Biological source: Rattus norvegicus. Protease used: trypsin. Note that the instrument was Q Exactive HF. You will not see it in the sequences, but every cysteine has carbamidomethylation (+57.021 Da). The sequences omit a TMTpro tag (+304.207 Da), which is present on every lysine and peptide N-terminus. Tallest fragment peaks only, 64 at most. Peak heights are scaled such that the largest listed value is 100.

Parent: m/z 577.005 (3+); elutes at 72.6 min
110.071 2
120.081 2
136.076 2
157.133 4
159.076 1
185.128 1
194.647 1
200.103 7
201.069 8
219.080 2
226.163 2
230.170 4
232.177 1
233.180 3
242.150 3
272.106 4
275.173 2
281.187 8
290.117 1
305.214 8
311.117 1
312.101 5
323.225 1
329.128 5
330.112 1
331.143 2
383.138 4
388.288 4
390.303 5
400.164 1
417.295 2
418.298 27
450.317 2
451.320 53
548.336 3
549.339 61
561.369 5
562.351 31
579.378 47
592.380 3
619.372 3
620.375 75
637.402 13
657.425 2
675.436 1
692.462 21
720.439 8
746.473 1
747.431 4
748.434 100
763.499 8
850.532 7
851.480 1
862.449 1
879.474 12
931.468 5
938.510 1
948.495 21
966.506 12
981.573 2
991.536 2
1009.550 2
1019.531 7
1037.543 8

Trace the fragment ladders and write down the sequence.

Taking the precursor at m/z 577.005 with its charge of 3+, we get a neutral mass of 1727.993 Da.

y ladder (C-terminus first), start = water + proton (19.018):
y1 451.320: +432.302 = K(+304.21)
y2 579.378: +128.058 = Q
y3 692.462: +113.084 = L/I
y4 763.499: +71.037 = A
y5 850.532: +87.033 = S
y6 981.573: +131.041 = M
Gap between the last y ion and the whole peptide (MH+): 747.43 = residues not identified by this step

b ladder, read from the N-terminal end, beginning with a proton (1.007):
b1 418.298: +417.291 = L/I with the terminal +304.21
b2 549.339: +131.041 = M
b3 620.375: +71.036 = A
b4 748.434: +128.059 = Q
b5 879.474: +131.040 = M
b6 966.506: +87.032 = S
b7 1037.543: +71.037 = A
Last b -> MH+ - H2O (whole peptide): 673.45 = residues not identified by this step

So the match is IMAQMSALQK, and its mass works out to 1727.992 Da. Note that the steps do not separate L from I.

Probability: 0.99
Identified fragments: y1+ 451.320 | y1++ 226.163 | y2+ 579.378 | y3+ 692.462 | y4+ 763.499 | y5+ 850.532 | y6+ 981.573 | b1+ 418.298 | b2+ 549.339 | b3+ 620.375 | b4+ 748.434 | b5+ 879.474 | b6+ 966.506 | b7+ 1037.543 | y2-H2O+ 561.369 | y2-NH3+ 562.351 | y3-NH3+ 675.436 | y4-NH3+ 746.473 | b5-NH3+ 862.449 | b6-H2O+ 948.495 | b7-H2O+ 1019.531 | a1+ 390.303 | a3+ 592.380 | a4+ 720.439 | a5+ 851.480 | a6+ 938.510 | a7+ 1009.550 | AL-CO internal 157.133 | SA internal 159.076 | AL internal 185.128 | AQ internal 200.103 | MS-H2O internal 201.069 | MS internal 219.080 | LQ internal 242.150 | MSA-H2O internal 272.106 | MSA internal 290.117 | MAQ internal 331.143 | tag ion 305.214